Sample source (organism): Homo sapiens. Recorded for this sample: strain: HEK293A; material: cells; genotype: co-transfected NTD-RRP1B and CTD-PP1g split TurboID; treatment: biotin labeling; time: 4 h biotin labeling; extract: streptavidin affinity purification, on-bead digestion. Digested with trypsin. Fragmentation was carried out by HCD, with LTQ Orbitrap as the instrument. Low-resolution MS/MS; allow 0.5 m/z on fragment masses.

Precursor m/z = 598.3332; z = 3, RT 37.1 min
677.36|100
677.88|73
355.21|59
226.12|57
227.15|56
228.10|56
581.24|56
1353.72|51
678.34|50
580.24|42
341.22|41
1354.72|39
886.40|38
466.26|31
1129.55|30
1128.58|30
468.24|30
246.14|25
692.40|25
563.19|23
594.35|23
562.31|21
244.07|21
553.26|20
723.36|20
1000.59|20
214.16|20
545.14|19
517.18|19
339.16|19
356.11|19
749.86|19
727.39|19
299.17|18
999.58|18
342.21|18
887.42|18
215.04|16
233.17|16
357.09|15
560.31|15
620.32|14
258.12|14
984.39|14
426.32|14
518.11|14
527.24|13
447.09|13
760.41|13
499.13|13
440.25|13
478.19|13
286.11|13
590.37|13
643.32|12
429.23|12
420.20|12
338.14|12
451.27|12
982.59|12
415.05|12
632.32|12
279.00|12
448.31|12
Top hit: ILNVPQELYEKGYVK [99%]
Bonds covered: 9 of 14
Protein's organism: Homo sapiens
Measured neutral mass: 1791.978 Da
Fragment matches:
246.14 y2
341.22 b3
440.25 b4
466.26 y4
594.35 y5
677.36 y11^2+
723.36 y6
727.39 y12^2+
886.40 y7
887.42 y7 isotope
999.58 y8
1128.58 y9
1353.72 y11
1354.72 y11 isotope